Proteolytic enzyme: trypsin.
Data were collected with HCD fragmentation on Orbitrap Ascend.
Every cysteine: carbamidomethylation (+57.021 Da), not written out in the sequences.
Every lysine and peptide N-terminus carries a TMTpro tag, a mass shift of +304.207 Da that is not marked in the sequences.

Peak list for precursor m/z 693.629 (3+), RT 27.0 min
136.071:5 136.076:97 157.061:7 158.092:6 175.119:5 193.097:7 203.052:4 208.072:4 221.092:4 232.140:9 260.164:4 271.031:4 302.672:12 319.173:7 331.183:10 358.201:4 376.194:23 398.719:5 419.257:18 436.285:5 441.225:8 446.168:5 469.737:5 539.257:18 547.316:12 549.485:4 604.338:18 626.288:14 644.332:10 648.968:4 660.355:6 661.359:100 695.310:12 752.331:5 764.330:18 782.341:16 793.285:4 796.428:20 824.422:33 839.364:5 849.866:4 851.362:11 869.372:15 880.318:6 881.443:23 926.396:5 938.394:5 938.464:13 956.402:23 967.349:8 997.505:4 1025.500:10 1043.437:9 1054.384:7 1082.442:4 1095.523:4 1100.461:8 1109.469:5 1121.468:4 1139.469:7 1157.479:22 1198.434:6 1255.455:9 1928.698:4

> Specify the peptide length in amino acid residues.
A total of 18 residues.

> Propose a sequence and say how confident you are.
NQGGYGGSSSSS[Phospho]SYGSGR, 0.95

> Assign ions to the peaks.
  661.36 b4
  136.08 imm(Y)
  824.42 b5
  881.44 b6
  956.40 y10-H3PO4
  376.19 y4
  1157.48 y13-H3PO4
  796.43 a5
  419.26 b1
  604.34 b3
  539.26 y5
  782.34 y8-H3PO4
  869.37 y9-H3PO4
  626.29 y6
  938.46 b7
  547.32 b2
  695.31 y7-H3PO4
  1025.50 b8
  644.33 b4-NH3
  1043.44 y11-H3PO4
  232.14 y2
  1255.46 y13
  1100.46 y12-H3PO4
  967.35 y9
  193.10 internal-GY-CO
  319.17 y3
  1054.38 y10
  1198.43 y12
  158.09 y1-NH3
  880.32 y8
  175.12 y1
  997.51 a8
  793.29 y7
  221.09 internal-GY

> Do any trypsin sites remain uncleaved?
No missed sites.

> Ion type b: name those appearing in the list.
b1, b2, b3, b4, b5, b6, b7 and b8.